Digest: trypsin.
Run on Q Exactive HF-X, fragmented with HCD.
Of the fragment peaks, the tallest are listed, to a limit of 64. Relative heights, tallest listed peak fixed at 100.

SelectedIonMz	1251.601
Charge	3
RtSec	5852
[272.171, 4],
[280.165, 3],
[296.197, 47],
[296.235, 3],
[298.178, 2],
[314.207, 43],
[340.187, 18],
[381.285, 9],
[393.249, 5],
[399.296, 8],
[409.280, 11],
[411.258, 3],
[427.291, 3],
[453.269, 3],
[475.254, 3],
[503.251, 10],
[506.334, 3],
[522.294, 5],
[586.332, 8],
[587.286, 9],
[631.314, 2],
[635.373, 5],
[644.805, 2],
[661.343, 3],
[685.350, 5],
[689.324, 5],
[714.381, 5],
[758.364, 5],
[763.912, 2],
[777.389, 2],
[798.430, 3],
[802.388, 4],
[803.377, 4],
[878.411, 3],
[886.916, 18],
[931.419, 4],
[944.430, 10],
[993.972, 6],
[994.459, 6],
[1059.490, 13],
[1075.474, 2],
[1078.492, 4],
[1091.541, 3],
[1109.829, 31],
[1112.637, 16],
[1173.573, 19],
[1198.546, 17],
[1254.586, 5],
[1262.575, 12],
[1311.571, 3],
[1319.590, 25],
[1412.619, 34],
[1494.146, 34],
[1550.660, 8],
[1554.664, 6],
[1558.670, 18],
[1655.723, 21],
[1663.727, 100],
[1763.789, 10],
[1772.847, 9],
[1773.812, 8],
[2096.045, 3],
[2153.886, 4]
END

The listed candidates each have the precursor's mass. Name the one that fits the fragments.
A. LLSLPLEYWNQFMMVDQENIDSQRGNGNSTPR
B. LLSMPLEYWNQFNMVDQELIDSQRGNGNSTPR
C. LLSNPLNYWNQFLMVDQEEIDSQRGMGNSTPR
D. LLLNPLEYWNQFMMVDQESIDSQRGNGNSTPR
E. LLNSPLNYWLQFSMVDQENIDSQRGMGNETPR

Answer: A
b and y ions matched: 22 for A, 8 for B, 5 for C, 7 for D and 2 for E.

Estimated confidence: confident, 99%
Ions assigned:
- y_28(2+), 1663.727
- b_3-H2O, 296.197
- b_3, 314.207
- y_25(2+), 1494.146
- y_24(2+), 1412.619
- y_23(2+), 1319.590
- y_11, 1173.573
- y_26(2+), 1558.670
- int. PLE, 340.187
- y_16(2+), 886.916
- y_21(2+), 1198.546
- y_19(2+), 1059.490
- y_22(2+), 1262.575
- b_4-H2O, 409.280
- y_17(2+), 944.430
- y_30(2+), 1763.789
- int. PLEY, 503.251
- y_16, 1772.847
- y_11(2+), 587.286
- a_4, 399.296
- y_18(2+), 993.972
- y_14(2+), 758.364
- int. PLEYW, 689.324
- int. PLEYWN, 803.377
- y_8, 802.388
- y_2, 272.171
- y_16-NH3(2+), 878.411
- int. LPLE, 453.269
- int. SLP-H2O, 280.165
- b_5-H2O, 506.334
- int. LSLP, 411.258
- b_4, 427.291
- y_6, 631.314
- y_12(2+), 644.805
- int. SLP, 298.178